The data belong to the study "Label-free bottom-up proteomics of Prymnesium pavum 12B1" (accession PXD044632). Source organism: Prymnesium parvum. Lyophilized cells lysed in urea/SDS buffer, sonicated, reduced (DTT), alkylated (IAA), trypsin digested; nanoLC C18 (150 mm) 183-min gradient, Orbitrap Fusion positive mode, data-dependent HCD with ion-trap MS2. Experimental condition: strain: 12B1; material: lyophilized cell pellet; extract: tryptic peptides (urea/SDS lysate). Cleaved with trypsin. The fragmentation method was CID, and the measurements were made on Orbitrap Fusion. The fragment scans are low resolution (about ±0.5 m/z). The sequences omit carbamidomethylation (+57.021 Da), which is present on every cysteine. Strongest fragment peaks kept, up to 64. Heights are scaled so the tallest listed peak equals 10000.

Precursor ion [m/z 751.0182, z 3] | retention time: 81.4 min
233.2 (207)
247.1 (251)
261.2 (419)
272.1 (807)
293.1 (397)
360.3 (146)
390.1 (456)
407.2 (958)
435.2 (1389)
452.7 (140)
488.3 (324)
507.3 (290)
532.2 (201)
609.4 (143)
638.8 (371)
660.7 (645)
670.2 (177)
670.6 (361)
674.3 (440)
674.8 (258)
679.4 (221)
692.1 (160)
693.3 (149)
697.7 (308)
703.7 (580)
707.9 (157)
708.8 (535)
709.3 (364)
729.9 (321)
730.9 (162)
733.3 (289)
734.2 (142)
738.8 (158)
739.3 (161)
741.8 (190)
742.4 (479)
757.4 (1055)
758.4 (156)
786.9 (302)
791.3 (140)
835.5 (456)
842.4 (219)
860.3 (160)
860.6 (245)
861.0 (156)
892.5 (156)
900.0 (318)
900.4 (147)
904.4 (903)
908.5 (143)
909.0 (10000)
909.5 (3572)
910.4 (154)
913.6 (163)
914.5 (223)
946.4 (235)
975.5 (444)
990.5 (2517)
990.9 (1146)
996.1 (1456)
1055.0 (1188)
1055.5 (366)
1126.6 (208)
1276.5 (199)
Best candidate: AAEYPFRPTGGEAM(+15.99)SYFVGGK, 99%
PTMs: oxidation on M14 | Chemical formula: C102H147N25O31S | Calculated monoisotopic mass: 2250.0416 Da | Precursor error: -3.9 ppm | Explained intensity: 65%
Annotated peaks:
- y17(2+), 909.0
- y18(2+), 990.5
- b18(2+), 996.1
- b4, 435.2
- y19(2+), 1055.0
- y7, 757.4
- a4, 407.2
- y8, 904.4
- b3, 272.1
- y14(2+), 708.8
- b7, 835.5
- y9, 975.5
- b13(2+), 674.3
- y3, 261.2
- b12(2+), 638.8
- y9(2+), 488.3
- y17-18(2+), 900.0
- y15(2+), 786.9
- y5, 507.3
- y16(2+), 860.6
- b17(2+), 946.4
- b8-18, 914.5
- b6, 679.4
- b5, 532.2
- y7 13C, 758.4